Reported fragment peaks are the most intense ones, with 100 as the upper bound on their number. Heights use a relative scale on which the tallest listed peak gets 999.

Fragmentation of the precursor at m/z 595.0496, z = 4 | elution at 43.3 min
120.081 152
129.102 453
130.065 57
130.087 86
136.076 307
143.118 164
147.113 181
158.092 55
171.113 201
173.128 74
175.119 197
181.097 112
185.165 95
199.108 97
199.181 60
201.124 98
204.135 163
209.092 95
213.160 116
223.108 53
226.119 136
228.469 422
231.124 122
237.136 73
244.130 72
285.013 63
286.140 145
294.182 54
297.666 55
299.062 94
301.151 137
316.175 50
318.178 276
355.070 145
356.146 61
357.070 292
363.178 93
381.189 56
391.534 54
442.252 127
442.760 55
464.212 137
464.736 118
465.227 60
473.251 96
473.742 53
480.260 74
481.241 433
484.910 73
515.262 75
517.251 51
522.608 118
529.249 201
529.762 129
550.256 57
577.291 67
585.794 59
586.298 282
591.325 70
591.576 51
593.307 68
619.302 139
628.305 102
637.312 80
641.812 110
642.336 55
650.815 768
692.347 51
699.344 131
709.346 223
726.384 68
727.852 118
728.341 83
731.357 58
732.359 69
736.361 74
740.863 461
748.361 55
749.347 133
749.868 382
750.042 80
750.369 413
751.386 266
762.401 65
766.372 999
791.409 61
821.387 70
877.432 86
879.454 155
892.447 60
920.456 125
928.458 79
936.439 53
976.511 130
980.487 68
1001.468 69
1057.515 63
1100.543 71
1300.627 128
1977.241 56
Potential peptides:
* DKHVDRPPPEEPTIGDIYNGK - secure, 99%
PTMs: none | Theoretical neutral mass: 2376.1710 Da | Explained intensity: 61% | Backbone bonds with an ion: 16 of 20 | Neutral mass: 2376.169 Da | Residues the ladder does not order: D1-K2, D5-R6, P9-E10
Assigned peaks:
- 129.102: y1-H2O
- 130.087: y1-NH3
- 136.076: immonium Y
- 143.118: IG-CO internal
- 147.113: y1
- 171.113: IG internal
- 181.097: PT-H2O internal
- 199.108: PT internal
- 204.135: y2
- 226.119: b2-H2O
- 237.136: HV internal
- 244.130: b2
- 286.140: IGD internal
- 297.666: y5(2+)
- 301.151: y3-NH3
- 318.178: y3
- 356.146: PEE internal
- 363.178: b3-H2O
- 381.189: b3
- 464.212: y4-NH3
- 464.736: b8-NH3(2+)
- 473.251: b8(2+)
- 480.260: b4
- 481.241: y4
- 550.256: PPPEE internal
- 577.291: y5-NH3
- 586.298: b10(2+)
- 641.812: b11-H2O(2+)
- 650.815: b11(2+)
- 699.344: b12(2+)
- 709.346: y6
- 740.863: b13-H2O(2+)
- 748.361: y7-H2O
- 749.347: y7-NH3
- 749.868: b13(2+)
- 750.369: b13(2+) 13C
- 751.386: b6
- 766.372: y7
- 879.454: y8
- 928.458: b8-NH3
- 1300.627: b11

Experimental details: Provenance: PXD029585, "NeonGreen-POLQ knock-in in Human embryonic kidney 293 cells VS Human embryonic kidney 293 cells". Sample origin: Homo sapiens. Experimental condition: strain: HEK-293T; material: nuclear extract; extract: mNeonGreen-Trap immunoprecipitation. Digestion was done with trypsin. For these measurements the instrument was Orbitrap Exploris 480 and fragmentation was done by HCD.